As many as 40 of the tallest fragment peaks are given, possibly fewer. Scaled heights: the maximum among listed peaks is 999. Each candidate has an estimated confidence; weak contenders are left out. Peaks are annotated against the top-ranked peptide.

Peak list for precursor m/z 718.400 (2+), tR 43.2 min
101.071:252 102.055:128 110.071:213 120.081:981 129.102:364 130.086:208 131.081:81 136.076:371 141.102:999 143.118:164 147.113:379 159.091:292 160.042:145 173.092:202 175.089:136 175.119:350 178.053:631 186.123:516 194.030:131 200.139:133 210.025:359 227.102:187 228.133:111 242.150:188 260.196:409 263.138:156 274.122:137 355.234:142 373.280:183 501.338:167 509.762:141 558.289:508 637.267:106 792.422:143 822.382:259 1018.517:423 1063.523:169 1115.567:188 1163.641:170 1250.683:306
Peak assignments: 147.113 y1; 260.196 y2; 373.280 y3; 501.338 y4; 1163.641 y9; 1250.683 y10; 822.382 b6; 1063.523 b8; 129.102 y1-H2O; 130.086 y1-NH3; 355.234 internal-LLQ; 101.071 Imm-Q; 102.055 Imm-E; 120.081 Imm-F
Best candidate: K(cam)SC(cam)EFLLQLLK (tentative) or (cam)-KSC(cam)EFLLQLLK (doubtful)
The fragments leave the site open.

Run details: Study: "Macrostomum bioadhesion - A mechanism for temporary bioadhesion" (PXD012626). Origin (species): Macrostomum lignano. Sample details: strain: DV1; material: adhesive footprints. Digestion protease: trypsin. These are HCD spectra acquired on Q Exactive.